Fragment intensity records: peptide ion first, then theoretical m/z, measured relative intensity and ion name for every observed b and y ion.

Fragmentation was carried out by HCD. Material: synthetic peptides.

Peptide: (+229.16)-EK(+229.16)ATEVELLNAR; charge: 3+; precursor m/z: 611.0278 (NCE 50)
175.119,0.810 [y1] / 246.156,0.170 [y2] / 358.208,0.030 [y6++] /
358.739,0.110 [b2++] / 359.213,0.320 [b1] / 360.199,0.110 [y3] /
394.258,0.110 [b3++] / 444.781,0.260 [b4++] / 473.283,0.150 [y4] /
509.303,1.000 [b5++] / 558.837,0.240 [b6++] / 586.367,0.230 [y5] /
623.358,0.200 [b7++] / 715.410,0.090 [y6] / 787.508,0.020 [b3] /
814.478,0.120 [y7] / 943.521,0.050 [y8] / 1017.598,0.090 [b5] /
1044.568,0.050 [y9] / 1115.605,0.040 [y10] / 1245.709,0.020 [b7]

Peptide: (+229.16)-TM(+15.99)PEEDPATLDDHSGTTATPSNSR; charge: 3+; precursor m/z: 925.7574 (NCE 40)
175.119,0.207 [y1] / 262.151,0.103 [y2] / 331.218,0.500 [b1] /
376.194,0.069 [y3] / 463.226,0.069 [y4] / 478.253,0.414 [b2] /
560.279,0.741 [y5] / 608.289,0.052 [y12++] / 661.326,0.241 [y6] /
665.803,0.017 [y13++] / 704.349,0.121 [b4] / 732.363,0.293 [y7] /
830.382,0.034 [y16++] / 833.411,0.396 [y8] / 914.427,0.052 [y18++] /
934.459,0.207 [y9] / 948.418,0.621 [b6] / 991.480,0.741 [y10] /
1036.462,0.017 [y20++] / 1045.471,0.017 [b7] / 1078.512,1.000 [y11] /
1116.508,0.069 [b8] / 1149.510,0.017 [y22++] / 1200.539,0.017 [b21++] /
1215.571,0.379 [y12] / 1217.556,0.052 [b9] / 1330.598,0.138 [y13] /
1445.625,0.155 [y14] / 1558.709,0.052 [y15] / 1560.694,0.052 [b12] /
1659.757,0.034 [y16] / 1827.847,0.052 [y18]

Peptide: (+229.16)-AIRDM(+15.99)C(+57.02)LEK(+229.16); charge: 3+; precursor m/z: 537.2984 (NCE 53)
253.163,0.200 [y2++] / 285.700,0.180 [b3++] / 301.207,1.000 [b1] /
343.213,0.330 [b4++] / 376.276,0.800 [y1] / 414.291,0.610 [b2] /
505.318,0.570 [y2] / 570.393,0.060 [b3] / 618.402,0.290 [y3] /
685.419,0.050 [b4] / 778.433,0.070 [y4]

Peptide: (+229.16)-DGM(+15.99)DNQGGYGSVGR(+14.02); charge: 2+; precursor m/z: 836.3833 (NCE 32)
189.135,0.290 [y1] / 246.156,0.120 [y2] / 345.197,0.980 [b1] /
402.219,0.110 [b2] / 432.257,0.080 [y4] / 489.278,0.120 [y5] /
549.254,0.060 [b3] / 652.341,0.060 [y6] / 664.281,0.570 [b4] /
709.363,0.070 [y7] / 766.384,0.260 [y8] / 778.324,0.090 [b5] /
894.443,0.100 [y9] / 906.382,0.140 [b6] / 963.404,0.050 [b7] /
1008.486,1.000 [y10] / 1020.425,0.080 [b8] / 1123.513,0.150 [y11] /
1183.489,0.080 [b9] / 1240.510,0.040 [b10] / 1270.548,0.030 [y12] /
1327.570,0.250 [y13] / 1426.611,0.060 [b12] / 1483.632,0.070 [b13]

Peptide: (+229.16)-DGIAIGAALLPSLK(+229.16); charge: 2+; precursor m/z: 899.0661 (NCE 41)
345.197,0.350 [b1] / 376.276,0.550 [y1] / 402.219,0.570 [b2] /
489.360,0.190 [y2] / 515.303,0.710 [b3] / 576.392,0.080 [y3] /
586.340,0.830 [b4] / 673.445,1.000 [y4] / 699.424,0.260 [b5] /
756.445,0.220 [b6] / 786.529,0.140 [y5] / 827.482,0.250 [b7] /
898.520,0.350 [b8] / 970.650,0.040 [y7] / 1011.604,0.190 [b9] /
1041.687,0.010 [y8] / 1098.708,0.050 [y9] / 1124.688,0.060 [b10] /
1211.792,0.010 [y10]

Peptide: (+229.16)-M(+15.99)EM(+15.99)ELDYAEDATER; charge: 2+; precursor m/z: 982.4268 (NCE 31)
175.119,0.333 [y1] / 476.246,1.000 [y4] / 591.273,0.167 [y5] /
954.416,0.833 [y8] / 1010.437,0.167 [b6]

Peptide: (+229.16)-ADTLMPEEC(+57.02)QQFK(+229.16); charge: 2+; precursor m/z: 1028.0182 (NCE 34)
301.207,0.143 [b1] / 376.276,0.393 [y1] / 416.234,0.786 [b2] /
517.282,0.357 [b3] / 523.344,0.357 [y2] / 630.366,0.929 [b4] /
647.819,0.071 [y8++] / 651.403,0.214 [y3] / 761.406,1.000 [b5] /
779.461,0.107 [y4] / 939.492,0.179 [y5] / 987.502,0.071 [b7] /
1068.535,0.107 [y6] / 1116.544,0.143 [b8] / 1197.577,0.071 [y7] /
1276.575,0.071 [b9] / 1294.630,0.893 [y8] / 1404.634,0.071 [b10] /
1425.670,0.214 [y9] / 1538.754,0.071 [y10] / 1639.802,0.071 [y11]

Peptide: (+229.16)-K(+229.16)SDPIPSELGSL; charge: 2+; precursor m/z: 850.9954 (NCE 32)
132.102,0.036 [y1] / 219.134,0.095 [y2] / 276.155,0.048 [y3] /
389.239,0.048 [y4] / 518.282,0.012 [y5] / 548.842,0.095 [b6++] /
587.428,0.095 [b1] / 592.358,0.179 [b7++] / 656.879,1.000 [b8++] /
674.460,0.048 [b2] / 702.367,0.405 [y7] / 713.421,0.417 [b9++] /
741.932,0.345 [b10++] / 785.448,0.167 [b11++] / 789.487,0.667 [b3] /
886.540,0.060 [b4] / 912.504,0.060 [y9] / 999.624,0.572 [b5] /
1183.709,0.024 [b7] / 1312.751,0.048 [b8]